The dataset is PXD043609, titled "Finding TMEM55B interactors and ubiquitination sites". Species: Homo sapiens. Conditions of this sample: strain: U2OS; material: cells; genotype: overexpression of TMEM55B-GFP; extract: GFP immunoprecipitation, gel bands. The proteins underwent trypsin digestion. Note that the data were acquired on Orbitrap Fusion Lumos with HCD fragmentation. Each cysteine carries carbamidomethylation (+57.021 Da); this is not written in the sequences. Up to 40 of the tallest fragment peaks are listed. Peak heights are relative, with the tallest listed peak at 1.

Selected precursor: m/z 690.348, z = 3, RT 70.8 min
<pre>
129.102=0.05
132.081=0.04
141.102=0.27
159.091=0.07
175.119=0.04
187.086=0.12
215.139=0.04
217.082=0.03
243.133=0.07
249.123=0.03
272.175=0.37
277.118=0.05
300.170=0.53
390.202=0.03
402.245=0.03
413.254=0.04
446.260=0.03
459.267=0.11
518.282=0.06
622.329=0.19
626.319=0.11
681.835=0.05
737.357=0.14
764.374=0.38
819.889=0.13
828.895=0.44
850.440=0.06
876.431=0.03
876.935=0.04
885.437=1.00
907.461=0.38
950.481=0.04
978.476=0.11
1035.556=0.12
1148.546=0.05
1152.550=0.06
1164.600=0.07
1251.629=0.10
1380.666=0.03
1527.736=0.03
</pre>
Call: LWIEFESEKGLDYGGVAR 0.99
Matched intensity: 88%
Backbone bonds with an ion: 15 of 17
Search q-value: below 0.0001
Protein: E3 ubiquitin-protein ligase NEDD4-like (NEDD4L, Q96PU5)
Protein's organism: Homo sapiens
Fragment assignments:
159.091  imm. W
175.119  y1
215.139  IE-28 internal
217.082  ES internal
243.133  IE internal
249.123  EF-28 internal
272.175  a2
277.118  EF internal
300.170  b2
390.202  IEF internal
402.245  y4
413.254  b3
459.267  y5
518.282  y10(2+)
622.329  y6
626.319  y12(2+)
681.835  y13-18(2+)
737.357  y7
764.374  y14(2+)
819.889  y15-18(2+)
828.895  y15(2+)
850.440  y8
876.431  y16-18(2+)
876.935  y16-18(2+) isotope
885.437  y16(2+)
907.461  y9
978.476  y17(2+)
1035.556  y10
1164.600  y11
1251.629  y12
1380.666  y13
1527.736  y14